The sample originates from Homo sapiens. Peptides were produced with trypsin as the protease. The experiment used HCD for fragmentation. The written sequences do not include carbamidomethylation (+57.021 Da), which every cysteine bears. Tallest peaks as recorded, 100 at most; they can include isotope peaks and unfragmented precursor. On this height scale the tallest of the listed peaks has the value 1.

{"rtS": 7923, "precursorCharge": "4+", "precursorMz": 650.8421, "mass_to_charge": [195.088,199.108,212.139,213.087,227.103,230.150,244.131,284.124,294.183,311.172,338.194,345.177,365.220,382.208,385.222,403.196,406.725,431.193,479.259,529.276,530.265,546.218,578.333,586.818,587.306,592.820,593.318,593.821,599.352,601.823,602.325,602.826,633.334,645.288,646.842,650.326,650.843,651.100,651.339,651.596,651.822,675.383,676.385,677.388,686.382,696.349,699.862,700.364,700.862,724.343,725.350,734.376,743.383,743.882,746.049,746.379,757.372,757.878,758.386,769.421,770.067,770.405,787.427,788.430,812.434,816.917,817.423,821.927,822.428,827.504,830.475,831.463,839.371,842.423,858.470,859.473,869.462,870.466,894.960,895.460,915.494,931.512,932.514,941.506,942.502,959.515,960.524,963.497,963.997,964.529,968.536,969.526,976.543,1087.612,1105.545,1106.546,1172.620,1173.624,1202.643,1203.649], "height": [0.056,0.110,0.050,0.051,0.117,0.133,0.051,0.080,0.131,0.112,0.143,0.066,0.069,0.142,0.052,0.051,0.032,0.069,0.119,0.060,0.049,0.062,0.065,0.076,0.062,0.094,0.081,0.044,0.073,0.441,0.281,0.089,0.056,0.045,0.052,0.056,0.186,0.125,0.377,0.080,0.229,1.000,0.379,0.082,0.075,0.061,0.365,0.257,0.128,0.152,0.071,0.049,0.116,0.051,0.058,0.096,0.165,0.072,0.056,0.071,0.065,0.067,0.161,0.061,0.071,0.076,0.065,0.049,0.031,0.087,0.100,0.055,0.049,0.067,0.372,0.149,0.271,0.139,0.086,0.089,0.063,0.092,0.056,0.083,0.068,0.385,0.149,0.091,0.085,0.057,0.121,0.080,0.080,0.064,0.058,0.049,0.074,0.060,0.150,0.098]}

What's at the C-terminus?
Residue: lysine (K).

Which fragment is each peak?
294.183 -> y2; 365.220 -> y3; 479.259 -> y4; 578.333 -> y5; 675.383 -> y6; 338.194 -> y6(2+); 812.434 -> y7; 406.725 -> y7(2+); 869.462 -> y8; 968.536 -> y9; 1172.620 -> y11; 586.818 -> y11(2+); 699.862 -> y13(2+); 757.372 -> y14(2+); 385.222 -> b3; 599.352 -> b5; 686.382 -> b6; 787.427 -> b7; 858.470 -> b8; 959.515 -> b9; 1087.612 -> b10; 1202.643 -> b11; 601.823 -> b11(2+); 743.383 -> b14(2+); 816.917 -> b15(2+); 894.960 -> b17(2+); 963.497 -> b18(2+); 746.049 -> b21(3+); 769.421 -> b7-18; 941.506 -> b9-18; 592.820 -> b11-18(2+); 734.376 -> b14-18(2+); 830.475 -> a8; 650.843 -> precursor(4+); 195.088 -> GH internal; 199.108 -> PE-28 internal; 212.139 -> TK-18 internal; 213.087 -> DP internal; 227.103 -> PE internal; 230.150 -> TK internal; 244.131 -> KD internal; 284.124 -> PEG internal; 311.172 -> PVN internal; 345.177 -> TKD internal; 382.208 -> PVNA internal; 431.193 -> PEGF internal; 529.276 -> PVNAF internal; 530.265 -> PEGFV internal; 593.318 -> b11-18(2+)+i; 593.821 -> b11-18(2+)+2i; 602.325 -> b11(2+)+i; 602.826 -> b11(2+)+2i; 676.385 -> y6+i; 677.388 -> y6+2i; 700.364 -> y13(2+)+i; 700.862 -> y13(2+)+2i; 743.882 -> b14(2+)+i; 746.379 -> b21(3+)+i; 757.878 -> y14(2+)+i; 758.386 -> y14(2+)+2i; 788.430 -> b7+i; 817.423 -> b15(2+)+i; 859.473 -> b8+i; 870.466 -> y8+i; 895.460 -> b17(2+)+i; 942.502 -> b9-18+i; 960.524 -> b9+i; 963.997 -> b18(2+)+i; 1173.624 -> y11+i; 1203.649 -> b11+i

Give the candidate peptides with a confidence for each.
LDRLTSTATKDPEGFVGHPVNAFK (very strong, 99%)

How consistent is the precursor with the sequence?
That is an error of -0.1 ppm, since the calculated m/z is 650.8421.

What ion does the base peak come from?
The peak at m/z 675.383 belongs to y6, i.e. the last 6 residues (PVNAFK), charge 1+.

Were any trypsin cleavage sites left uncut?
2 altogether: after R3 and K10.

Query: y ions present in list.
y2, y3, y4, y5, y6, y7, y8, y9, y11, y13 and y14.